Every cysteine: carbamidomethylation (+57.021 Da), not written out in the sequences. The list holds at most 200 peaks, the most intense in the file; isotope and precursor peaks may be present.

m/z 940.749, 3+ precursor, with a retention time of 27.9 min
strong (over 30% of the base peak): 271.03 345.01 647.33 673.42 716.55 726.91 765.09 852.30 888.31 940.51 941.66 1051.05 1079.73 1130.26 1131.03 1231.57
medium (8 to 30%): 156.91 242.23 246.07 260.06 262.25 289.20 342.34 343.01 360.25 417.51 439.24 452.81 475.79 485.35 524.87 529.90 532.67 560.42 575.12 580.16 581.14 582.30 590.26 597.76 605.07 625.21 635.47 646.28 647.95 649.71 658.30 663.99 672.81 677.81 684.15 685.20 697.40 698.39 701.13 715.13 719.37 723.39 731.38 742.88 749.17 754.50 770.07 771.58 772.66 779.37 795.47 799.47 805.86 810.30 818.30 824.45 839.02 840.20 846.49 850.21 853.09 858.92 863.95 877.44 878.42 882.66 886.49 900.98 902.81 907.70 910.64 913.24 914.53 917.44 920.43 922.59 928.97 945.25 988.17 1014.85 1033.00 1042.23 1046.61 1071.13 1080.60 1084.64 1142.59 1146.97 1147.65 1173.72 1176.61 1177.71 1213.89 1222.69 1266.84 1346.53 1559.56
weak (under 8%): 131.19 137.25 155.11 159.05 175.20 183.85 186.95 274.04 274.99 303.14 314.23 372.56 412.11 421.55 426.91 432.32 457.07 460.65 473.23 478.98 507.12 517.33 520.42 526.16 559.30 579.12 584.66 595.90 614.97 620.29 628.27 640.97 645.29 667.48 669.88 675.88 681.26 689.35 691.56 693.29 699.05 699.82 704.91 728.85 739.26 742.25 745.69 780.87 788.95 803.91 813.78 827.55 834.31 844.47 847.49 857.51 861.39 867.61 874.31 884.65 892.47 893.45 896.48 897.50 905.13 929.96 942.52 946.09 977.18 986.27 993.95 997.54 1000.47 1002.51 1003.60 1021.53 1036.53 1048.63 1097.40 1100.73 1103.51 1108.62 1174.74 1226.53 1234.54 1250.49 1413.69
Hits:
#1 (+43.01)-SGTADSTGPNDAGSGASPGAAGSGPTSGDKSR (confidence 0.60)
#2 anything else (confidence 0.40)
Labelled peaks:
y1	175.20
y2	262.25
y11	1048.63
y11^2+	524.87
y12^2+	560.42
y16^2+	716.55
y18	1559.56
y20^2+	852.30
y21^2+	888.31
y23^2+	1002.51
y24^2+	1051.05
y25^2+	1079.73
y27^2+	1173.72
y29^2+	1266.84
b1	131.19
b3	289.20
b4	360.25
b3-18	271.03
b7-18	645.29
y26^2+ or b27^2+	1130.26

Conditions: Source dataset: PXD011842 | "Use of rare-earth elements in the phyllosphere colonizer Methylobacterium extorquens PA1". The sample comes from Methylorubrum extorquens PA1. Experimental condition: strain: PA1; material: bacterial cells. Digestion enzyme: trypsin. These are HCD spectra acquired on Orbitrap Fusion. Fragment tolerance: 0.5 m/z.